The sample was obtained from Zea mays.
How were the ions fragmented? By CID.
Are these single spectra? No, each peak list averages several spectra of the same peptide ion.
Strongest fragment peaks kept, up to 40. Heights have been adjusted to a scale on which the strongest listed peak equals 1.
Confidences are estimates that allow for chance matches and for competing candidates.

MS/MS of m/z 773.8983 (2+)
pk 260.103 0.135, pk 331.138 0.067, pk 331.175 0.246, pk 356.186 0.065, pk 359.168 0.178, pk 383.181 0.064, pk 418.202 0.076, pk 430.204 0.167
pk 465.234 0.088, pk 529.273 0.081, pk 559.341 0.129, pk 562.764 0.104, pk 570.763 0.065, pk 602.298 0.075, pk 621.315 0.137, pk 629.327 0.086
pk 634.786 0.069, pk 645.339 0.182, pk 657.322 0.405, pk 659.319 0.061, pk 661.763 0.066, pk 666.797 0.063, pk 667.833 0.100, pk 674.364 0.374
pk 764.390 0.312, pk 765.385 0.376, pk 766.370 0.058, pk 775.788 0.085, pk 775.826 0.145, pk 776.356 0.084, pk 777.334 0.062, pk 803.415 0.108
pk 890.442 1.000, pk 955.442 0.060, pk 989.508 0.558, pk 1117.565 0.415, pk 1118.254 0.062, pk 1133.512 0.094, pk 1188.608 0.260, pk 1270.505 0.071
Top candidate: GAMVAQVSEDGTILR, probability 99%
Bonds covered: 8 of 14
Peak assignments:
pk 260.103 0.135 <b3>, pk 331.138 0.067 <unassigned>, pk 331.175 0.246 <a4>, pk 356.186 0.065 <unassigned>, pk 359.168 0.178 <b4>, pk 383.181 0.064 <unassigned>, pk 418.202 0.076 <unassigned>, pk 430.204 0.167 <b5>
pk 465.234 0.088 <unassigned>, pk 529.273 0.081 <unassigned>, pk 559.341 0.129 <y5>, pk 562.764 0.104 <unassigned>, pk 570.763 0.065 <unassigned>, pk 602.298 0.075 <unassigned>, pk 621.315 0.137 <unassigned>, pk 629.327 0.086 <a7>
pk 634.786 0.069 <unassigned>, pk 645.339 0.182 <unassigned>, pk 657.322 0.405 <b7>, pk 659.319 0.061 <unassigned>, pk 661.763 0.066 <unassigned>, pk 666.797 0.063 <unassigned>, pk 667.833 0.100 <unassigned>, pk 674.364 0.374 <y6>
pk 764.390 0.312 <unassigned>, pk 765.385 0.376 <precursor-17(2+)>, pk 766.370 0.058 <unassigned>, pk 775.788 0.085 <unassigned>, pk 775.826 0.145 <unassigned>, pk 776.356 0.084 <unassigned>, pk 777.334 0.062 <unassigned>, pk 803.415 0.108 <y7>
pk 890.442 1.000 <y8>, pk 955.442 0.060 <unassigned>, pk 989.508 0.558 <y9>, pk 1117.565 0.415 <y10>, pk 1118.254 0.062 <unassigned>, pk 1133.512 0.094 <unassigned>, pk 1188.608 0.260 <y11>, pk 1270.505 0.071 <unassigned>